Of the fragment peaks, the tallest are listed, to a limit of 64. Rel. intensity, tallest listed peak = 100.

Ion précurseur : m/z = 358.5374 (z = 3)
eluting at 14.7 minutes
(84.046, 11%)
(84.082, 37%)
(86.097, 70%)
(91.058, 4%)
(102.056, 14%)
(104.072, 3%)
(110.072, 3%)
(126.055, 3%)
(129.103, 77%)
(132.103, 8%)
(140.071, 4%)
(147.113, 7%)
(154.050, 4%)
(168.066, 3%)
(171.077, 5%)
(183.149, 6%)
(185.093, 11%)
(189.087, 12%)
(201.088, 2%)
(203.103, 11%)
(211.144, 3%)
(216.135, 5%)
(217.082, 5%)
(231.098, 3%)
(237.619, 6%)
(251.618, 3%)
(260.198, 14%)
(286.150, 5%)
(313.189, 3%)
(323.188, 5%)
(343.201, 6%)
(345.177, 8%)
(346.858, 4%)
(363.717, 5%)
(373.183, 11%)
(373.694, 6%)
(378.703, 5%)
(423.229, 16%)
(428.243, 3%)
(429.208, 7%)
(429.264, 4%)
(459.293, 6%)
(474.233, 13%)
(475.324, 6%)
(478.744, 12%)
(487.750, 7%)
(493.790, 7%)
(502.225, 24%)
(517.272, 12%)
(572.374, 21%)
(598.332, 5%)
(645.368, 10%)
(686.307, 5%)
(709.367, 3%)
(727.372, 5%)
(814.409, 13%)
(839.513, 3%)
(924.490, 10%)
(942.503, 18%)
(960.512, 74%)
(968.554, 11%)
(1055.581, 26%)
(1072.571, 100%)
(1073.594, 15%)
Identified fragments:
- y1, 132.10
- y2, 260.20
- y4, 475.32
- y5, 572.37
- y7++, 429.26
- y8++, 493.79
- b2, 217.08
- b3, 373.18
- b4, 502.23
- b4++, 251.62
- b6, 686.31
- b7, 814.41
- b8, 942.50
- y7-H2O, 839.51
- y8-H2O, 968.55
- b8-H2O, 924.49
- a2, 189.09
- a4, 474.23
- p, 1073.59
- PSK internal, 313.19
- imm. E-H2O, 84.05
- imm. K-NH3, 84.08
- imm. L/I, 86.10
- imm. E, 102.06
Top hit: SEREPSKKI (firm)
Modifications: none
Precursor error: +2.5 ppm
Matched intensity: 41%
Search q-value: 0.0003
Source protein: Ankyrin repeat domain-containing protein 11 (ANKRD11, Q6UB99)
Residues whose order the peaks leave open: none

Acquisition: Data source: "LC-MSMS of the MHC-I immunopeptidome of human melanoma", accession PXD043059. Organism: Homo sapiens. The sample: extract: MHC class I immunoprecipitated peptides. The peptides were measured without protease digestion. Spectra were acquired on orbitrap.